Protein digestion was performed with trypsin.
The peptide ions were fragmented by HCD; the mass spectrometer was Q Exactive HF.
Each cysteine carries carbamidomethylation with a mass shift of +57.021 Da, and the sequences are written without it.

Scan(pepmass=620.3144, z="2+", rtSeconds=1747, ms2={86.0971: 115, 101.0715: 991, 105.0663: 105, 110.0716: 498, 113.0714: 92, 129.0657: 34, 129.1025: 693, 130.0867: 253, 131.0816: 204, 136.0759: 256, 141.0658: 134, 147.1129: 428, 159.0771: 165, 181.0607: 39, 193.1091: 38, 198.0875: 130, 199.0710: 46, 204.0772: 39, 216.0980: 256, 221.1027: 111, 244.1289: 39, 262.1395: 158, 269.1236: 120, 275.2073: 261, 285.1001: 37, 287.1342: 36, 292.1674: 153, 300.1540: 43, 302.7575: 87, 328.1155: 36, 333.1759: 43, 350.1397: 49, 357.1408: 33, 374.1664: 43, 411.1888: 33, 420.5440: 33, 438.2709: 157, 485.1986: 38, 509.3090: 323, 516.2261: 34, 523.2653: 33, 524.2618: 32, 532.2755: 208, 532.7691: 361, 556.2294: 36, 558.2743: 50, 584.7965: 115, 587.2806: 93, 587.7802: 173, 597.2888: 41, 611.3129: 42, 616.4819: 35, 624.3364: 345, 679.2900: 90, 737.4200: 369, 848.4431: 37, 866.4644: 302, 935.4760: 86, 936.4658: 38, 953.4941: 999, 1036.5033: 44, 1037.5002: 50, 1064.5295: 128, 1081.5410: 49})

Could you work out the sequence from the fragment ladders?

In neutral form, the 2+ precursor at m/z 620.3144 has a mass of 1238.614 Da.

y-ion series, C-terminus onward, starting at 19.018 (water plus a proton):
y1 147.1129: +128.0951 = K
y2 275.2073: +128.0944 = K
y3 438.2709: +163.0636 = Y
y4 509.3090: +71.0381 = A
y5 624.3364: +115.0274 = D
y6 737.4200: +113.0836 = L/I
y7 866.4644: +129.0444 = E
y8 953.4941: +87.0297 = S
MH+ exceeds the last y ion by 286.13, corresponding to an unassigned stretch

b series | from N-terminus | start H+ (1.007):
b2 159.0771: +158.0698 = possibly A + S, or G + T (order not shown)
b3 287.1342: +128.0571 = Q
b4 374.1664: +87.0322 = S

Combined: {158.0698}QSELDAYKK. These steps give only the mass of each gap. Mass does not tell L from I, so L stands for either.

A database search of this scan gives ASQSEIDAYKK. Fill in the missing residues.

158.0698 = AS (calculated 158.069)
The peptide's calculated mass is 1238.614 Da.

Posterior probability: 99%
Assigned peaks:
m/z 147.1129: y1
m/z 275.2073: y2
m/z 438.2709: y3
m/z 509.3090: y4
m/z 624.3364: y5
m/z 737.4200: y6
m/z 866.4644: y7
m/z 953.4941: y8
m/z 584.7965: y10 2+
m/z 159.0771: b2
m/z 287.1342: b3
m/z 374.1664: b4
m/z 129.1025: y1-H2O
m/z 130.0867: y1-NH3
m/z 935.4760: y8-H2O
m/z 936.4658: y8-NH3
m/z 1064.5295: y9-NH3
m/z 532.2755: y9-H2O 2+
m/z 532.7691: y9-NH3 2+
m/z 141.0658: b2-H2O
m/z 269.1236: b3-H2O
m/z 357.1408: b4-NH3
m/z 485.1986: b5-H2O
m/z 131.0816: a2
m/z 611.3129: prec-H2O 2+
m/z 198.0875: internal SQ-H2O
m/z 216.0980: internal SQ
m/z 292.1674: internal YK
m/z 300.1540: internal IDA
m/z 86.0971: imm. L/I
m/z 101.0715: imm. Q
m/z 136.0759: imm. Y